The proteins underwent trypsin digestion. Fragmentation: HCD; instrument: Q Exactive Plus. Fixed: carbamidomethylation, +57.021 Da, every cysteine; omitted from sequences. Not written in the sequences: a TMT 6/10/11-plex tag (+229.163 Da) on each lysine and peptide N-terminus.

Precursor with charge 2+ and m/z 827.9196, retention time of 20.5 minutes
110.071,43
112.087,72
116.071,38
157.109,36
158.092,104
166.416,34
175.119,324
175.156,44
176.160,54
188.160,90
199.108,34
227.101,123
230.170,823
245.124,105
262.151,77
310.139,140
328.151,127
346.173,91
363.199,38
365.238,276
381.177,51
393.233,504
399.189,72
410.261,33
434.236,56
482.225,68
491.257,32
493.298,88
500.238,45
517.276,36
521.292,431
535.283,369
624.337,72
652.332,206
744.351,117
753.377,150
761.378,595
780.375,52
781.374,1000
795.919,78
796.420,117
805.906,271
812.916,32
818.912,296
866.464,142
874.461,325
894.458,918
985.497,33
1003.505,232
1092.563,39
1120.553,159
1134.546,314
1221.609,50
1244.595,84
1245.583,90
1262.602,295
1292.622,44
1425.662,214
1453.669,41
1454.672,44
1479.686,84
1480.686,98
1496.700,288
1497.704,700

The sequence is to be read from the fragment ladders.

In neutral form, the 2+ precursor at m/z 827.9196 has a mass of 1653.825 Da.

From a start of water plus a proton (19.018), the y ions read from the C-terminal end:
y1 175.119: +156.101 = R
y2 262.151: +87.032 = S
y3 363.199: +101.048 = T
y4 434.236: +71.037 = A
y5 535.283: +101.047 = T
y7 761.378: +226.095 = tentatively E + P, order unknown
y8 874.461: +113.083 = L/I
y9 1003.505: +129.044 = E
y10 1134.546: +131.041 = M
y11 1262.602: +128.056 = Q
Last y ion to MH+: 392.23 = Y with the terminal +229.16

b series, read from the N-terminus, starting from a proton (1.007):
b1 393.233: +392.226 = Y with the terminal +229.16
b2 521.292: +128.059 = Q
b3 652.332: +131.040 = M
b4 781.374: +129.042 = E
b5 894.458: +113.084 = L/I
b7 1120.553: +226.095 = tentatively E + P, order unknown
b8 1221.609: +101.056 = T

So far the sequence reads YQMEL[226.095 Da]TATSR, with masses in place of the unread parts. L = Leu or Ile.

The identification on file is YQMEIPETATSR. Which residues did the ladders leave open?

PE accounts for the 226.095 gap (calc. 226.095).
The whole peptide comes to 1653.824 Da, against 1653.825 measured.

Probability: 99%
Ions assigned: 112.087: imm(R-NH3); 157.109: y1-H2O; 158.092: y1-NH3; 175.119: y1; 199.108: int(PE-CO); 227.101: int(PE); 230.170: intact tag; 245.124: y2-NH3; 262.151: y2; 310.139: int(PET-H2O); 328.151: int(PET); 346.173: y3-NH3; 363.199: y3; 365.238: a1; 393.233: b1; 399.189: int(PETA); 434.236: y4; 493.298: a2; 500.238: int(PETAT); 517.276: y5-H2O; 521.292: b2; 535.283: y5; 624.337: a3; 652.332: b3; 744.351: y7-NH3; 753.377: a4; 761.378: y7; 781.374: b4; 818.912: parent-H2O(2+); 866.464: a5; 874.461: y8; 894.458: b5; 985.497: y9-H2O; 1003.505: y9; 1092.563: a7; 1120.553: b7; 1134.546: y10; 1221.609: b8; 1244.595: y11-H2O; 1245.583: y11-NH3; 1262.602: y11